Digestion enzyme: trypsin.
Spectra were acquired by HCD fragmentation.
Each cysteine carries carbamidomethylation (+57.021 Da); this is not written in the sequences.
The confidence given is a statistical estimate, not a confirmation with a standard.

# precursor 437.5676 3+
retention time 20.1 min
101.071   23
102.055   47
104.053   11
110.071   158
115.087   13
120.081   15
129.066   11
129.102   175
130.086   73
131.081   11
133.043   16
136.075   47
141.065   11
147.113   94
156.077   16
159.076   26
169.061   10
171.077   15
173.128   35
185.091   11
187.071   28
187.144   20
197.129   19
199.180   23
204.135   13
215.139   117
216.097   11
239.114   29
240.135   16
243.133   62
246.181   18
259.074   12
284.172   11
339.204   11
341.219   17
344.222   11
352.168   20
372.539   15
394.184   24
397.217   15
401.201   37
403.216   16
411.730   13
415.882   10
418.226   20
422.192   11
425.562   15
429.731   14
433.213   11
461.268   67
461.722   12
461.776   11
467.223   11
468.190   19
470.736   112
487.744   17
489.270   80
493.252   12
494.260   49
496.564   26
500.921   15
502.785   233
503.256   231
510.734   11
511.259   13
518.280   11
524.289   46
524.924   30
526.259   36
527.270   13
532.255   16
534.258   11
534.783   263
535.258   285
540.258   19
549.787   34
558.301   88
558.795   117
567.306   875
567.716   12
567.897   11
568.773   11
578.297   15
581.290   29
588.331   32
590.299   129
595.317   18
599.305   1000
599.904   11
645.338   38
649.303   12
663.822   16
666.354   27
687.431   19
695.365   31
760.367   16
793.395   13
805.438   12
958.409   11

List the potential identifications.
IEM(ox)VRAYREK (prob. 99%)

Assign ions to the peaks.
- 102.055: imm. E
- 104.053: imm. M
- 129.102: y1-H2O
- 130.086: y1-NH3
- 136.075: imm. Y
- 147.113: y1
- 215.139: a2
- 243.133: b2
- 403.216: y6-NH3^2
- 411.730: y6^2
- 461.268: y7^2
- 502.785: y8-CH4SO^2
- 518.280: b8^2
- 532.255: int(EM(ox)VR)
- 534.783: y8^2
- 567.306: y9-CH4SO^2
- 578.297: y4-NH3
- 590.299: y9-H2O^2
- 595.317: y4
- 599.305: y9^2
- 645.338: b5
- 666.354: y5
- 805.438: y6-NH3

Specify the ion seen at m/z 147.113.
Peak at m/z 147.113, assigned y1: the last residue (K), charge 1+.

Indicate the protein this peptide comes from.
14-3-3 protein gamma (YWHAG, P61981), residues 79 to 88.